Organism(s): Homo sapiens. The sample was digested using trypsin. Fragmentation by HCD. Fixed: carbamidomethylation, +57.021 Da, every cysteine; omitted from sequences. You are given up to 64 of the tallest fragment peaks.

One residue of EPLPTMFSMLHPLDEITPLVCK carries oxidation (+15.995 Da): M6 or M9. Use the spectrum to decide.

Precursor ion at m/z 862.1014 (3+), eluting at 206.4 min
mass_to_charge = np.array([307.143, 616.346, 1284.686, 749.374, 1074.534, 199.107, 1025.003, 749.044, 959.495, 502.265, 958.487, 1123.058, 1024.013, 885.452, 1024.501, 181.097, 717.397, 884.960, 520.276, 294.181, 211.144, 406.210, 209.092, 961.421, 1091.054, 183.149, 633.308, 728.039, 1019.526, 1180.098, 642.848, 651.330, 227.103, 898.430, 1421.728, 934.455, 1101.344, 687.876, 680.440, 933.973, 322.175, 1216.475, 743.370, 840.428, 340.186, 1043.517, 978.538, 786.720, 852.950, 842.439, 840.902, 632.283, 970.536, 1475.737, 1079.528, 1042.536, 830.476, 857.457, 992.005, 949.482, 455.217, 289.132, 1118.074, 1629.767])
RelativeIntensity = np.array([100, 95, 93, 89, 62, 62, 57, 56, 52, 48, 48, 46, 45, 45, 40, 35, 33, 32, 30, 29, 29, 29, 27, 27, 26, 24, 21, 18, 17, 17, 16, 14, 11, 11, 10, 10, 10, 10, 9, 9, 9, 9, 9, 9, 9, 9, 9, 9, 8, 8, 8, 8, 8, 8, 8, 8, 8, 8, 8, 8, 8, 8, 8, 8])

y15^2+ at 884.960 and y16^2+ at 958.487 can be matched with the modification on M9, but not with it on M6. The modification lies on M9, hence EPLPTMFSM(+15.99)LHPLDEITPLVCK.

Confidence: very high, 99%
Explained peaks: 307.143 [y2 +CK]; 406.210 [y3 +V]; 616.346 [y5 +PL]; 717.397 [y6 +T]; 830.476 [y7 +I]; 1074.534 [y9 +DE]; 1284.686 [y11 +PL]; 642.848 [y11^2+]; 1421.728 [y12 +H]; 884.960 [y15^2+ +SM(+15.99)L]; 958.487 [y16^2+ +F]; 1024.013 [y17^2+ +M]; 1123.058 [y19^2+ +PT]; 749.044 [y19^3+]; 227.103 [b2 +EP]; 340.186 [b3 +L]; 934.455 [b16^2+]; 289.132 [y2-H2O]; 502.265 [y4-NH3]; 852.950 [y15-CH4SO^2+]; 949.482 [y16-H2O^2+]; 992.005 [y17-CH4SO^2+]; 1091.054 [y19-CH4SO^2+]; 209.092 [b2-H2O]; 322.175 [b3-H2O]; 520.276 [b5-H2O]; 1024.501 [b18-H2O^2+]; 199.107 [a2]; 183.149 [PL-CO internal]; 211.144 [PL internal]; 455.217 [PLDE internal]; 749.374 [y19^3+ isotope]; 1025.003 [b18-H2O^2+ isotope]